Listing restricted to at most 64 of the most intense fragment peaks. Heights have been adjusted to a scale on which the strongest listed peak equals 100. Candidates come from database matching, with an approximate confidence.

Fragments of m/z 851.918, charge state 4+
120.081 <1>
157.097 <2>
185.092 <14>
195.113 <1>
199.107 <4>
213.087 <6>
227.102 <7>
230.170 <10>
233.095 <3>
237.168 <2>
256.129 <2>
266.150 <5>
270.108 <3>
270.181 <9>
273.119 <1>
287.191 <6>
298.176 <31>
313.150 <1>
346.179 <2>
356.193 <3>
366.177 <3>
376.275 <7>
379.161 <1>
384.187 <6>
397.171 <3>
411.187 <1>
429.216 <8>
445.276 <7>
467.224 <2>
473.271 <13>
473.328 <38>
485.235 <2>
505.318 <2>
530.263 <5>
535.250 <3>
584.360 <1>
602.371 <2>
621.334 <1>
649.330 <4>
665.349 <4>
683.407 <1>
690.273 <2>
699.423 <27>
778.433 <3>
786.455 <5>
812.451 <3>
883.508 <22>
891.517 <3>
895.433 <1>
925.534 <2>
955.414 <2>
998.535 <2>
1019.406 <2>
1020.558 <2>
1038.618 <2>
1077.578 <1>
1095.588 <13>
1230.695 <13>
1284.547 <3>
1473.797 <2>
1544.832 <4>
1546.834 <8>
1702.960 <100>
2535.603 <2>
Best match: (ac)-AALMTPGTGAPPAPGDFSGEGSQGLPDPSPEPK(tmt) (confidence 0.90)
Modifications: acetylation on the N-terminus and a TMT 6/10/11-plex tag on K33; Elemental formula: C146[13C]4H231N36[15N]O51S; Calculated mass: 3403.6445 Da; Explained intensity: 55%; Bond coverage: 12 of 32; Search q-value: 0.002; Protein: Thymidine phosphorylase (TYMP, P19971); Measured neutral mass: 3403.643 Da
Peak annotations:
376.28,y1 +K(tmt)
473.33,y2 +P
237.17,y2(2+)
602.37,y3 +E
699.42,y4 +P
786.46,y5 +S
883.51,y6 +P
998.54,y7 +D
1095.59,y8 +P
185.09,b2 +(ac)-AA
298.18,b3 +L
429.22,b4 +M
530.26,b5 +T
584.36,y3-18
1077.58,y8-18
895.43,b10-18
157.10,a2
270.18,a3
195.11,PP internal
199.11,TP internal
213.09,PD internal
227.10,PE internal
233.10,MT internal
256.13,TPG internal
266.15,APP internal
270.11,PGD internal
273.12,GSQ internal
313.15,PGTG internal
346.18,LMT internal
384.19,PGTGA internal
397.17,PDPS internal
411.19,PSPE internal
535.25,PPAPGD internal
120.08,imm. F
230.17,tag ion

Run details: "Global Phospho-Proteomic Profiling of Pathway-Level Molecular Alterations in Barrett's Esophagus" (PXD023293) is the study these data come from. The sample was sourced from Homo sapiens. Conditions of this sample: material: esophageal biopsy; multiplexed: Barrett's esophagus, paired adjacent normal and non-Barrett's control biopsies. The protein sample was treated with trypsin for digestion. Which instrument? Q Exactive HF-X. Note that fragments of known charge are reported as if singly charged.